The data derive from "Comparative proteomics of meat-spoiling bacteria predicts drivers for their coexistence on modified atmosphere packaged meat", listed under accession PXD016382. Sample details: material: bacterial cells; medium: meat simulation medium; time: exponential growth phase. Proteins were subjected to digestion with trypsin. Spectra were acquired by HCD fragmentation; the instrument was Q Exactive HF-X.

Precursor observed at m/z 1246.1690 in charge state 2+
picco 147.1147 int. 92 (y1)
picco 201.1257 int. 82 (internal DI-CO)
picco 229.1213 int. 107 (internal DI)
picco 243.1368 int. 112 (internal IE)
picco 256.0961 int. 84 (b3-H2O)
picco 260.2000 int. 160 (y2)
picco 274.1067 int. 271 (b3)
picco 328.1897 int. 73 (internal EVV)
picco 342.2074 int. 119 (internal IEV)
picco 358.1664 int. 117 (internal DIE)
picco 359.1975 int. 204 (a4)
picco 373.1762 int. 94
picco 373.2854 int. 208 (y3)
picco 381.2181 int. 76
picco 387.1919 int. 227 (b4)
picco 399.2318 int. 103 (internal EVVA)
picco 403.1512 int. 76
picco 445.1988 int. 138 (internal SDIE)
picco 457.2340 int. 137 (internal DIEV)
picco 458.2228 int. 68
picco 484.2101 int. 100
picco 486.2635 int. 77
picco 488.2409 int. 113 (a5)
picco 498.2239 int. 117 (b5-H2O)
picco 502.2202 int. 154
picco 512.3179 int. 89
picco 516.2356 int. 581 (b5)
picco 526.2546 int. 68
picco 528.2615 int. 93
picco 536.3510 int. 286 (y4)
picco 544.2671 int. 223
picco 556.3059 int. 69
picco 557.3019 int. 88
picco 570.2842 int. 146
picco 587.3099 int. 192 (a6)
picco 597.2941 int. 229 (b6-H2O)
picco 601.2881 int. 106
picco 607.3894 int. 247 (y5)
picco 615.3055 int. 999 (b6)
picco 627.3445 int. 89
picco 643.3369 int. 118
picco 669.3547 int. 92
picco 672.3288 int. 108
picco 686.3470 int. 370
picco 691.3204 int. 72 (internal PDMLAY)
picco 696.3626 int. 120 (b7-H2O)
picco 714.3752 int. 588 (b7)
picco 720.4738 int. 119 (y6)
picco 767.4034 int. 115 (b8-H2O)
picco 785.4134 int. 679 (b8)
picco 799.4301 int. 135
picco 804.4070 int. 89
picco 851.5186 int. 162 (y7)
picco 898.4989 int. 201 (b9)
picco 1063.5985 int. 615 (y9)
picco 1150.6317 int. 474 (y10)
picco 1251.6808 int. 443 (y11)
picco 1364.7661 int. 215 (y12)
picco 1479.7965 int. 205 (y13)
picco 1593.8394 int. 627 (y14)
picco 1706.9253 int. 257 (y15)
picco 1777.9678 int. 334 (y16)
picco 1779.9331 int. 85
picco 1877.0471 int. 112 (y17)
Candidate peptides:
1) ASDIEVVAINDLTSPDMLAYLLK 99%
Elemental formula: C111H183N25O37S
Error: +12.3 ppm
Intensity explained: 80%
Observed mass: 2490.323 Da
Residues the ladder does not order: A1-D3, P15-D16